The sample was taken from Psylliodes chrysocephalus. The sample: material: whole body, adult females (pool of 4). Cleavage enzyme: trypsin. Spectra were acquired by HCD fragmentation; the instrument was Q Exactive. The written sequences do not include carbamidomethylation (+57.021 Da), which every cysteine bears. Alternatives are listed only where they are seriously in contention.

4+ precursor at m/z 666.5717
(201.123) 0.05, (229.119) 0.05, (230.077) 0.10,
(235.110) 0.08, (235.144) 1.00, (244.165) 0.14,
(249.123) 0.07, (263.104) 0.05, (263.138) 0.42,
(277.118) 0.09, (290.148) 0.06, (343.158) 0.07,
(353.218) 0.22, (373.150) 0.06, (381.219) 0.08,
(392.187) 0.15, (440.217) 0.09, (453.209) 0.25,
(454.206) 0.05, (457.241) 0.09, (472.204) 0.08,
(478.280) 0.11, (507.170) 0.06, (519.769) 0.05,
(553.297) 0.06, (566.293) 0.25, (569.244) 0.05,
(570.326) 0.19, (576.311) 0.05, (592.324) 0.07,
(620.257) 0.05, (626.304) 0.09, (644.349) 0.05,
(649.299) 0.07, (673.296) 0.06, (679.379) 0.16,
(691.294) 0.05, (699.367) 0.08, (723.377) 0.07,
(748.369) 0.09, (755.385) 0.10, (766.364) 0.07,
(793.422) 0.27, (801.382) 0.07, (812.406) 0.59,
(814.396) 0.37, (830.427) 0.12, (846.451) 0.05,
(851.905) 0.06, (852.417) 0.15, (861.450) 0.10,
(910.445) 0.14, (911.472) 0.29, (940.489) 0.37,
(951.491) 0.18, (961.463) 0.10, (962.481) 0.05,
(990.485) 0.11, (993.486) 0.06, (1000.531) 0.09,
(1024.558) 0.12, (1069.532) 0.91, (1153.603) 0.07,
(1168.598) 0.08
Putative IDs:
#1 KVDNIEDFTADDFELVGYNPHPK: 99%
Monoisotopic mass: 2662.2551 Da
Matched intensity: 31%
Backbone bonds with an ion: 15 of 22
From protein: Thymidylate synthase (PSYICH_LOCUS6536, A0A9P0GDT3)
Position in protein: 356-378
Protein's organism: Psylliodes chrysocephalus
Residues the ladder does not order: K1-N4, A10-F13, P22-K23
Labelled peaks:
244.165 y2
381.219 y3
440.217 b4-NH3
457.241 b4
472.204 DNIE internal
478.280 y4
507.170 DDFE internal
553.297 b5-NH3
570.326 b5
592.324 y5
673.296 b12-H2O++
699.367 b6
755.385 y6
801.382 y14++
812.406 y7
814.396 b7
851.905 y15++
911.472 y8
961.463 b8
1024.558 y9
1153.603 y10